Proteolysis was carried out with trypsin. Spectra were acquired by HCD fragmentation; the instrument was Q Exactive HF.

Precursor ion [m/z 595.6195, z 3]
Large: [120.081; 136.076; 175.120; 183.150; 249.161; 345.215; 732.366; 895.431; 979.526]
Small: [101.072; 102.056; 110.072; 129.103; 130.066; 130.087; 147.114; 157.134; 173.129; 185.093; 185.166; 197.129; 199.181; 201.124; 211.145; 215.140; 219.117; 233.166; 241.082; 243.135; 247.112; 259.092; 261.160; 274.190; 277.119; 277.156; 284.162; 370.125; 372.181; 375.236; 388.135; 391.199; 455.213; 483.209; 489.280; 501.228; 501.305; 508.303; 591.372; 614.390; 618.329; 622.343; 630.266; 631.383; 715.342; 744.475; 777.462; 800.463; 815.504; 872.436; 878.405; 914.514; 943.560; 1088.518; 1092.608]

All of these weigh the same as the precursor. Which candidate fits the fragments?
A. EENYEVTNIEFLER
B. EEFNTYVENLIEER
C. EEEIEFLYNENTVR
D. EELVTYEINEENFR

Candidate C, EEEIEFLYNENTVR. The matched b and y ions number 2 for A, 2 for B, 11 for C and 3 for D.

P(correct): 99%
Peak assignments: a1 at 102.056, imm F at 120.081, imm Y at 136.076, internal-TV-28 at 173.129, y1 at 175.120, internal-TV at 201.124, internal-EI-28 at 215.140, internal-FL-28 at 233.166, b2-18 at 241.082, internal-EI at 243.135, internal-LY-28 at 249.161, b2 at 259.092, internal-FL at 261.160, y2 at 274.190, internal-EF at 277.119, internal-LY at 277.156, b3-18 at 370.125, internal-EEI at 372.181, y3 at 375.236, b3 at 388.135, internal-LYN at 391.199, b4-18 at 483.209, y4 at 489.280, b4 at 501.228, y5 at 618.329, b5 at 630.266, y6-17 at 715.342, y6 at 732.366, y7-17 at 878.405, y7 at 895.431